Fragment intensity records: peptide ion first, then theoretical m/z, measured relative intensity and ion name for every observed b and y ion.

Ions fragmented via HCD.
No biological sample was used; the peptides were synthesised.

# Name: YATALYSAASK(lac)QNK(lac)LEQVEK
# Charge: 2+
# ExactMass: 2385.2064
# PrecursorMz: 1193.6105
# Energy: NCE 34
m/z, Intensity, label
147.113, 2741, y(1)
235.108, 7001, b(2)
276.155, 2922, y(2)
336.155, 6723, b(3)
375.224, 4245, y(3)
407.193, 5908, b(4)
503.282, 5424, y(4)
520.277, 3508, b(5)
632.325, 9999, y(5)
745.409, 7016, y(6)
945.525, 3674, y(7)
1059.568, 6303, y(8)
1187.627, 4721, y(9)
1387.743, 4074, y(10)
1474.775, 6840, y(11)
1545.812, 6376, y(12)
1616.849, 2712, y(13)
1703.881, 6562, y(14)
1866.944, 1947, y(15)
END

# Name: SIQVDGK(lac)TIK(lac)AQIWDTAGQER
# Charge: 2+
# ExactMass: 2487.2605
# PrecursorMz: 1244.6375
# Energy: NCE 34
m/z, Intensity, label
175.119, 5502, y(1)
201.123, 3935, b(2)
304.162, 1792, y(2)
329.182, 9999, b(3)
428.250, 2142, b(4)
489.242, 2968, y(4)
560.279, 2291, y(5)
600.299, 1300, b(6)
661.326, 9594, y(6)
776.353, 4516, y(7)
962.433, 8544, y(8)
1075.517, 4257, y(9)
1203.575, 4716, y(10)
1274.612, 7602, y(11)
1474.729, 5927, y(12)
1587.812, 1936, y(13)
1688.860, 2934, y(14)
END

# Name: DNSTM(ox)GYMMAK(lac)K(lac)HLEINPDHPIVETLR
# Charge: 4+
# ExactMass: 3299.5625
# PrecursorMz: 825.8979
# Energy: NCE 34
m/z, Intensity, label
175.119, 5244, y(1)
230.077, 2297, b(2)
288.203, 9999, y(2)
317.109, 536, b(3)
389.251, 660, y(3)
414.253, 696, y(7) 2+
418.157, 262, b(4)
482.782, 1139, y(8) 2+
518.293, 635, y(4)
588.822, 1183, y(10) 2+
617.362, 889, y(5)
645.844, 355, y(11) 2+
702.386, 576, y(12) 2+
728.399, 280, y(17) 3+
730.446, 954, y(6)
766.907, 316, y(13) 2+
795.758, 342, y(19) 3+
823.449, 600, y(14) 2+
827.499, 7577, y(7)
839.438, 778, y(20) 3+
891.979, 1246, y(15) 2+
964.557, 2406, y(8)
992.037, 576, y(16) 2+
1079.584, 594, y(9)
1092.095, 1049, y(17) 2+
1127.613, 625, y(18) 2+
1176.637, 1678, y(10)
1258.654, 493, y(20) 2+
1290.680, 728, y(11)
1403.764, 484, y(12)
END